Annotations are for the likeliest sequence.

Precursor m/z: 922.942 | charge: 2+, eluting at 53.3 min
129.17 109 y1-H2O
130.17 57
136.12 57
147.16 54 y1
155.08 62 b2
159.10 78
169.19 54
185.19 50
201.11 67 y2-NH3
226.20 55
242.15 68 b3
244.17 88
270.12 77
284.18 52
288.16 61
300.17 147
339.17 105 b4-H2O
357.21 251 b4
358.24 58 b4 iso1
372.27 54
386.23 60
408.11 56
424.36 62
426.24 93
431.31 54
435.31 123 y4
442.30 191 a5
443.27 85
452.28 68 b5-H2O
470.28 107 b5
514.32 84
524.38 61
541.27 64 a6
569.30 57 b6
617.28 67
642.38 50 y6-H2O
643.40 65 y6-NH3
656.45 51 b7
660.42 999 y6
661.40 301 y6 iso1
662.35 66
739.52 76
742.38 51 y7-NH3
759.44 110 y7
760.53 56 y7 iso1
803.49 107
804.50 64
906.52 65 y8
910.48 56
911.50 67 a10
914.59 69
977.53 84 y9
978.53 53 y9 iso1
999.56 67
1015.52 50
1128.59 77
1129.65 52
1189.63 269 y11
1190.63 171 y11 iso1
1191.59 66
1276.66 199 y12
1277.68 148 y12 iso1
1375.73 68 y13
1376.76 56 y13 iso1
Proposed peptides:
1) GPSDIVSPDAFVPQC[Carbamidomethyl]GAK, 99%
Modifications: carbamidomethylation on C15 | Calculated mass: 1843.8774 Da | Cleavages seen: 12 of 17 | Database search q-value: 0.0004 | Organism: Exaiptasia diaphana | Measured neutral mass: 1843.869 Da | Order taken from the database: G1-P2, P8-D9, P13-Q14, C15-A17

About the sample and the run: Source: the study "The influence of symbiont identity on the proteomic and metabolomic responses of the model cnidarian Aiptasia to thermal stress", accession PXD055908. Sampled organism(s): Exaiptasia diaphana. The sample: material: host tissue fraction (symbionts removed). Enzymatic digestion was performed using trypsin. MS2 spectra: HCD, acquired on Orbitrap Fusion Lumos. Fragment masses are of low resolution, good to about 0.5 m/z.